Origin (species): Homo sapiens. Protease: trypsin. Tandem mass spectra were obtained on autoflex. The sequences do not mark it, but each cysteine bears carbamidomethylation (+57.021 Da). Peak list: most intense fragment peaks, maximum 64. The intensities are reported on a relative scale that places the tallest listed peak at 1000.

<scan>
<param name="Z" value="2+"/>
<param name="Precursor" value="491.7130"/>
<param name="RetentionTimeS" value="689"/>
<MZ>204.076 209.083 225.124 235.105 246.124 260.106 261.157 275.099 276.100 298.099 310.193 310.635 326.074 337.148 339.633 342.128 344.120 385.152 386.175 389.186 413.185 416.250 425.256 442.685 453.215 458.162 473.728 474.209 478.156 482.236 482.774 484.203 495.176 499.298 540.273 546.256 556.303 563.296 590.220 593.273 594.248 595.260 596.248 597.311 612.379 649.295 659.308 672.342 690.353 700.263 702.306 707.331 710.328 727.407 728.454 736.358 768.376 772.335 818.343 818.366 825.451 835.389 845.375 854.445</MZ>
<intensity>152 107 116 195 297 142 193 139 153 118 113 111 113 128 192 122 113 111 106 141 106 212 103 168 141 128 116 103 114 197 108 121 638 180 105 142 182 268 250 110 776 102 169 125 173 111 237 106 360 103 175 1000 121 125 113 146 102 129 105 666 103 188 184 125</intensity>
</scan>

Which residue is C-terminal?
Residue: arginine (R).

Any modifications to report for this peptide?
Yes. The peptide carries the following: oxidation on M1.

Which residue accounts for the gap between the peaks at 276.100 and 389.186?
A difference of 113.086 is observed; it matches leucine or isoleucine (L/I), residue mass 113.084.

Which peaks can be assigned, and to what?
495.176: y3; 594.248: y4; 707.331: y5; 835.389: y6; 276.100: b2; 389.186: b3; 478.156: y3-NH3; 818.366: y6-NH3

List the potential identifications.
M(ox)QLVCCR
Assignment confidence: almost certain, 99%

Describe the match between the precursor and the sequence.
Computed m/z 491.7170, giving -8.1 ppm error.

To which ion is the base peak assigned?
mz=707.331; ion=y5; description=the last 5 residues (LVCCR), charge 1+